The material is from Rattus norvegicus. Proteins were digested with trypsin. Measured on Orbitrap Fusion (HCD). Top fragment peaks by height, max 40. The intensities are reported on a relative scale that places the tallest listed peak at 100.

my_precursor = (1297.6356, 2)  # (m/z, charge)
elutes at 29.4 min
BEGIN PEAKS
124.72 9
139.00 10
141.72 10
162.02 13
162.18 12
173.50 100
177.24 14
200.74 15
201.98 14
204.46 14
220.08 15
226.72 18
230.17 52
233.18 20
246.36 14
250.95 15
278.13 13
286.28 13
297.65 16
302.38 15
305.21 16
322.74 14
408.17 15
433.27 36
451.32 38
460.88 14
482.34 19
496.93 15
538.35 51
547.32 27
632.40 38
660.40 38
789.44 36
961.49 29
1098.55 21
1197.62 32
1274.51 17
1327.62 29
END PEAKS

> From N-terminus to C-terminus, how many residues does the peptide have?
Residues: 18.

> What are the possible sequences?
(tmtpro)-QNLEGDHNDAPMETEASK(tmtpro)
Estimated probability: 0.99
Runners-up: none found

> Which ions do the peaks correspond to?
305.21: intact tag; 433.27: b1; 451.32: y1; 538.35: y2; 547.32: b2; 632.40: a3; 660.40: b3; 789.44: b4; 961.49: b6; 1098.55: b7; 1327.62: b9

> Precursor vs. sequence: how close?
Error in ppm: -0.3 (calculated m/z 1297.6360).

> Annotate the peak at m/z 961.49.
The peak at m/z 961.49 comes from b6, that is, the first 6 residues (QNLEGD), charge 1+.

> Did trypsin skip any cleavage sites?
The peptide contains none.

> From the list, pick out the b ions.
b1, b2, b3, b4, b6, b7 and b9.